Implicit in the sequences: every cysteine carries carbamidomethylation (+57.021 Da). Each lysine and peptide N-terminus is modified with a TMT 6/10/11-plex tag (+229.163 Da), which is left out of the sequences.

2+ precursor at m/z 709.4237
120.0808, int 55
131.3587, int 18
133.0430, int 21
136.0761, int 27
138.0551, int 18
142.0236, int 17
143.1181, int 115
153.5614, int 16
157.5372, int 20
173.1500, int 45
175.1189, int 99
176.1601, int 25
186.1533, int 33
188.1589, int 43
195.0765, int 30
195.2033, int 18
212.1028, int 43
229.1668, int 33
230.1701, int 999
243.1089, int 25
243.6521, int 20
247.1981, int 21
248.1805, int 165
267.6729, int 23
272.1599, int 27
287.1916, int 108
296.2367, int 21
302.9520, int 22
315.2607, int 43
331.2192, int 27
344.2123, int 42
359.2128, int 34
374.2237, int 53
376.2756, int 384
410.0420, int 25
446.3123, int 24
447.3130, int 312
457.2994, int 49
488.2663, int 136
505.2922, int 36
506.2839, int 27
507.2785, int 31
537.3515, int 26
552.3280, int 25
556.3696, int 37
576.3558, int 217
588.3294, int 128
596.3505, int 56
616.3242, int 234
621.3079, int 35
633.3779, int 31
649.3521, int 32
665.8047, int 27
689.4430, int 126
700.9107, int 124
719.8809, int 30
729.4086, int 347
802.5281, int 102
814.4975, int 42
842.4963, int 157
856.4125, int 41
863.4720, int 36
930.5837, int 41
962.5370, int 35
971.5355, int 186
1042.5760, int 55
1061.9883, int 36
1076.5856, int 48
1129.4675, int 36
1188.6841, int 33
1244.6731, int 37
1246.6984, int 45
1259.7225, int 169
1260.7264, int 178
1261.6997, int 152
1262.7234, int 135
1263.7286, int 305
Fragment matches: 376.2756: y1; 447.3130: y2; 576.3558: y3; 689.4430: y4; 802.5281: y5; 930.5837: y6; 287.1916: b1; 374.2237: b2; 488.2663: b3; 616.3242: b4; 729.4086: b5; 842.4963: b6; 971.5355: b7; 1042.5760: b8; 588.3294: a4; 814.4975: a6; 700.9107: precursor-NH3²⁺; 230.1701: intact tag
Putative IDs:
* GSNQLIEAK | near certain
Formula: C56[13C]8H110N14[15N]2O19
Theoretical neutral mass: 1416.8342 Da
Mass error: -1.0 ppm
Share of listed intensity explained: 56%
Bond coverage: 8 of 8
Protein: Septin-2 (SEPTIN2, Q15019)

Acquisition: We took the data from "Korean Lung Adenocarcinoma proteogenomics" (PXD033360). The specimen is from Homo sapiens. Sample details: material: lung tissue; clinical group: never-smoker lung adenocarcinoma without EGFR or ALK alteration; extract: tryptic peptides, high-pH reversed-phase fraction, global proteome; fraction: 17. The protease used was trypsin. Fragmentation by HCD; spectra measured on Q Exactive.